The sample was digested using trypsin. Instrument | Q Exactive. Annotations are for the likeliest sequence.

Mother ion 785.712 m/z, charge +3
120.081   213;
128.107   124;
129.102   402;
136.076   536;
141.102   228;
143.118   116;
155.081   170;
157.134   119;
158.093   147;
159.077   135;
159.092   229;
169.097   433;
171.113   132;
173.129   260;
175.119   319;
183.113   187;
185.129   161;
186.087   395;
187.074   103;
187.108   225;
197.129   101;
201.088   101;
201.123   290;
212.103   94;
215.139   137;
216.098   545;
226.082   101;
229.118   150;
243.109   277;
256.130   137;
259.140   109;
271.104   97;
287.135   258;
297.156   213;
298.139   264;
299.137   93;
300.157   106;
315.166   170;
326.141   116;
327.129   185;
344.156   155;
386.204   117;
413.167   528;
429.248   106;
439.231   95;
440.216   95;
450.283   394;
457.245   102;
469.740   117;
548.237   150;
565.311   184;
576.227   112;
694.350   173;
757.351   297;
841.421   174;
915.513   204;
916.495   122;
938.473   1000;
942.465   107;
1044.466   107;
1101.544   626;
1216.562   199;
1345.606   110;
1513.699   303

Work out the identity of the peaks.
120.08 imm(F), 136.08 imm(Y), 141.10 AP-CO internal, 143.12 GI-CO internal, 158.09 y1-NH3, 159.08 TG internal, 169.10 AP internal, 171.11 GI internal, 173.13 a2, 175.12 y1, 183.11 b2-H2O, 186.09 NA internal, 197.13 IT-H2O internal, 201.09 AE internal, 201.12 b2, 215.14 IT internal, 216.10 TN internal, 243.11 NAG internal, 287.14 TNA internal, 297.16 b3-H2O, 298.14 b3-NH3, 315.17 b3, 344.16 TNAG internal, 386.20 b4, 413.17 PAED internal, 450.28 y3, 469.74 y7^2+, 565.31 y4, 576.23 PAEDY internal, 694.35 y5, 757.35 y12^2+, 841.42 y6, 938.47 y7, 1101.54 y8, 1216.56 y9, 1345.61 y10, 1513.70 y12

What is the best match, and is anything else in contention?
VTNAGITGGAPAEDYPFEDFKR, 99%

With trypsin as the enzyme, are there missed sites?
1 found, after K21.

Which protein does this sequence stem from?
D-arabinitol 2-dehydrogenase [ribulose-forming] (CC77DRAFT_32844, A0A177E497, Alternaria alternata), residues 131 to 152; number of other genes with the same peptide: 1.

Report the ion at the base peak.
m/z 938.473 is assigned as y7, that is, the last 7 residues (PFEDFKR), charge 1+.